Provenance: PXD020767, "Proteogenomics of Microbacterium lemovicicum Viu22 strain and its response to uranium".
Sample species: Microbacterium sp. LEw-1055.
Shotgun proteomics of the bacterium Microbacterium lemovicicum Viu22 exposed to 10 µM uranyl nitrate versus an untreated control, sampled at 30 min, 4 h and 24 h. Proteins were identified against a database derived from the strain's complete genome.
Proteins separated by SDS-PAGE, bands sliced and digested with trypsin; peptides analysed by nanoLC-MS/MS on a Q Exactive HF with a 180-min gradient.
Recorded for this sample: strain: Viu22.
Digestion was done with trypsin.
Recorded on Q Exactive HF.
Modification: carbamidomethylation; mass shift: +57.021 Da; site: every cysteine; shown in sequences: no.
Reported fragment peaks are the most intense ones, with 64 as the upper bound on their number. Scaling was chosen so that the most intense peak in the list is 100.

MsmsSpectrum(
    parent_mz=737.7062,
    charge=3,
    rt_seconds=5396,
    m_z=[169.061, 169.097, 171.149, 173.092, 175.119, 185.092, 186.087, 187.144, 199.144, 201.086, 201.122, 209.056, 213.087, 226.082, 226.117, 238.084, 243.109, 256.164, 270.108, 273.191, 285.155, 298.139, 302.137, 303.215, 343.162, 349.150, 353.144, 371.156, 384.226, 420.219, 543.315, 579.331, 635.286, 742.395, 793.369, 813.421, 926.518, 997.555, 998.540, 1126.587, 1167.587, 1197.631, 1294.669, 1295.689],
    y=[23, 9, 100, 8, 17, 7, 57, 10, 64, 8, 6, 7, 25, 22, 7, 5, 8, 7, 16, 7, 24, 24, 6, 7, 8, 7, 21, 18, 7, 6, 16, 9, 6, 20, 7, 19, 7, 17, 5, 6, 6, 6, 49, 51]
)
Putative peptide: VVGQYPDGTPAEALAYFERK [99%]
Molecular formula: C101H151N25O31 | Calculated monoisotopic mass: 2210.1008 Da | Mass error: -1.8 ppm | Share of listed intensity explained: 68% | Stretches of unproven order: Y5-T9, F17-E18, R19-K20
Ion assignments: 169.097 is PA internal | 171.149 is a2 | 173.092 is AE-CO internal | 185.092 is PD-CO internal | 186.087 is GQ internal | 199.144 is b2 | 201.086 is AE internal | 213.087 is PD internal | 256.164 is b3 | 270.108 is PDG internal | 285.155 is VGQ internal | 298.139 is PAE internal | 303.215 is y2 | 349.150 is GQY internal | 371.156 is PDGT internal | 384.226 is b4 | 579.331 is y4 | 742.395 is y5 | 813.421 is y6 | 926.518 is y7 | 997.555 is y8 | 1126.587 is y9 | 1197.631 is y10 | 1294.669 is y11